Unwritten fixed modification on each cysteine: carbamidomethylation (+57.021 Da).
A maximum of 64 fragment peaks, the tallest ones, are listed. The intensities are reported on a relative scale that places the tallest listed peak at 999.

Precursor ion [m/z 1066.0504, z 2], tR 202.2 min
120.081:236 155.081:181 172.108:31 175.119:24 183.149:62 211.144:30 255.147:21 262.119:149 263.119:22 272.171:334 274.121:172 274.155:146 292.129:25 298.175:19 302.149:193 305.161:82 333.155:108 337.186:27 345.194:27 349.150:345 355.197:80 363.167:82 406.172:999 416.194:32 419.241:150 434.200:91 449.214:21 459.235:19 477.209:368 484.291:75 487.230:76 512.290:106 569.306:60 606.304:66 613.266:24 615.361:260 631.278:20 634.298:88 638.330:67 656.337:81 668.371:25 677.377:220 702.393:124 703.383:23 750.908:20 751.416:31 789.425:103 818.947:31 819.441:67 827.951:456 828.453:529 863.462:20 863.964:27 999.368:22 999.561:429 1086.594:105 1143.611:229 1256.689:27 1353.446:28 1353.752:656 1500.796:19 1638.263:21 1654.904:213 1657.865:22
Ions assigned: 175.119 (y1), 272.171 (y2), 419.241 (y3), 615.361 (y5), 702.393 (y6), 789.425 (y7), 999.561 (y9), 1086.594 (y10), 1143.611 (y11), 1256.689 (y12), 1353.752 (y13), 677.377 (y13++), 750.908 (y14++), 1654.904 (y16), 827.951 (y16++), 863.462 (y17++), 292.129 (b2), 349.150 (b3), 406.172 (b4), 477.209 (b5), 631.278 (b7), 255.147 (y2-NH3), 668.371 (y13-H2O++), 818.947 (y16-H2O++), 819.441 (y16-NH3++), 274.121 (b2-H2O), 613.266 (b7-H2O), 449.214 (a5), 155.081 (int PG), 183.149 (int PL-CO), 211.144 (int PL), 262.119 (int FGG), 298.175 (int SPL), 302.149 (int PGF), 333.155 (int FGGA), 355.197 (int PLGS), 512.290 (int PGFPL), 569.306 (int PGFPLG), 120.081 (F immonium), 751.416 (y14++ 13C), 828.453 (y16++ 13C), 863.964 (y17++ 13C)
First choice: [Carbamyl]-TFGGAPGFPLGSPLSSPVFPR
Confidence: near certain, 99%
Elemental formula: C100H147N25O27
Calculated monoisotopic mass: 2130.0898 Da
Precursor error: -1.7 ppm
Protein match: Desmin (DES, P17661)
Protein positions: 17-37
Measured neutral mass: 2130.086 Da

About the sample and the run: The sample originates from Homo sapiens. Conditions of this sample: material: prostate tissue, FFPE radical prostatectomy; method: Super-SILAC spike-in standard, Q Exactive; extract: whole cell protein extract, FASP digest, SAX fractionation. Peptides were generated by digestion with trypsin. How were the ions fragmented? By HCD.